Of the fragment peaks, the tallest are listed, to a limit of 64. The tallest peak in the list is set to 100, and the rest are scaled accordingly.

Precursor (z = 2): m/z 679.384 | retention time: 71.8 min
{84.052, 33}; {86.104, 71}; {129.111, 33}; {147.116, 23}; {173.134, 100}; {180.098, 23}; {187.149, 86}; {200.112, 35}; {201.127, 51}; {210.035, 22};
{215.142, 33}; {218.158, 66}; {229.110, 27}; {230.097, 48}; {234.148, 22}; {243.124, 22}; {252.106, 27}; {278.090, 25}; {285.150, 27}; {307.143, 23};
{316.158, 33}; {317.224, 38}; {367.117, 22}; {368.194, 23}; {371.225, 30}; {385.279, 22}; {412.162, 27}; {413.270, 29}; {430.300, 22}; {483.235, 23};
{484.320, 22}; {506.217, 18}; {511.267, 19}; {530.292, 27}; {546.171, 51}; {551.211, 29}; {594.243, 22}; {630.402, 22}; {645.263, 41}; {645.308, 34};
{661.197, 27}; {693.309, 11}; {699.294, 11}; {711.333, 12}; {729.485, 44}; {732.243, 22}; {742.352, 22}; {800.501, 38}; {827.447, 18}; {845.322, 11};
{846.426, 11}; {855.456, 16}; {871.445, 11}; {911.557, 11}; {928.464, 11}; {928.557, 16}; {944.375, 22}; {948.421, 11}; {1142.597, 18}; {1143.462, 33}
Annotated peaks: 147.12 [y1] | 173.13 [a2] | 201.13 [b2] | 218.16 [y2] | 316.16 [b3] | 317.22 [y3] | 371.23 [internal AVSI] | 413.27 [y4-NH3] | 430.30 [y4] | 630.40 [y6] | 711.33 [b7-NH3] | 729.49 [y7] | 800.50 [y8] | 911.56 [y9-NH3] | 928.46 [b9] | 928.56 [y9]
Peptide call: SLDNQAVSILVAK
Assignment confidence: firm
Modified residues: none
Bond coverage: 10 of 12
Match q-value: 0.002
Specificity: one end was not made by the enzyme

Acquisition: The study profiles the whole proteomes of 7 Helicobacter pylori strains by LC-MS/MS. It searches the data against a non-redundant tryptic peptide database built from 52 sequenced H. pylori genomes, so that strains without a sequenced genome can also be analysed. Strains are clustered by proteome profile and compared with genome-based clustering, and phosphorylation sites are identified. Conditions of this sample: organism: Helicobacter pylori. The digest was prepared with trypsin.